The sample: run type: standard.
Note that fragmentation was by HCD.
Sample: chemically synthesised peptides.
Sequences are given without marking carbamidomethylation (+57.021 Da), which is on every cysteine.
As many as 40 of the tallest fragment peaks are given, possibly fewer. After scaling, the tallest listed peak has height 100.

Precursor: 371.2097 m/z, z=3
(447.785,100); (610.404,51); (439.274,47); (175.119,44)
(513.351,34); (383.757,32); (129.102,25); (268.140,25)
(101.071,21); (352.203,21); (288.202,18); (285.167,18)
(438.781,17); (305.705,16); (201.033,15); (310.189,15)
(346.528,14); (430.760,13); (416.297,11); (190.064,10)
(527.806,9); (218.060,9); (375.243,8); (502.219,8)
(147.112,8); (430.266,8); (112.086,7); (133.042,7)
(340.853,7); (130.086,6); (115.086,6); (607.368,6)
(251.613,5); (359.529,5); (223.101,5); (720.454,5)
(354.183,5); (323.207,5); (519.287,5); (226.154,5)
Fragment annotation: Imm-Q (101.071); Imm-R-NH3 (112.086); Imm-C(cam) (133.042); y1 (175.119); a2 (190.064); b2 (218.060); int(PK) (226.154); b4++ (251.613); int(QR) (285.167); y2 (288.202); y5++ (305.705); int(PPK) (323.207); y8+++ (352.203); y6-NH3++ (375.243); y6++ (383.757); y3 (416.297); y7-NH3++ (439.274); y7++ (447.785); b4 (502.219); y4 (513.351); y8-NH3++ (519.287); y8++ (527.806); y5 (610.404)
Putative peptide: GCQRPPKIR
Confidence in the match: 99%
Lower-ranked matches: none in contention
PTMs: only the fixed ones; Calculated mass: 1110.6080 Da; Mass error: -0.7 ppm; Share of listed intensity explained: 73%; Backbone bonds with an ion: 8 of 8; Precursor neutral mass: 1110.607 Da; Residues whose order the peaks leave open: none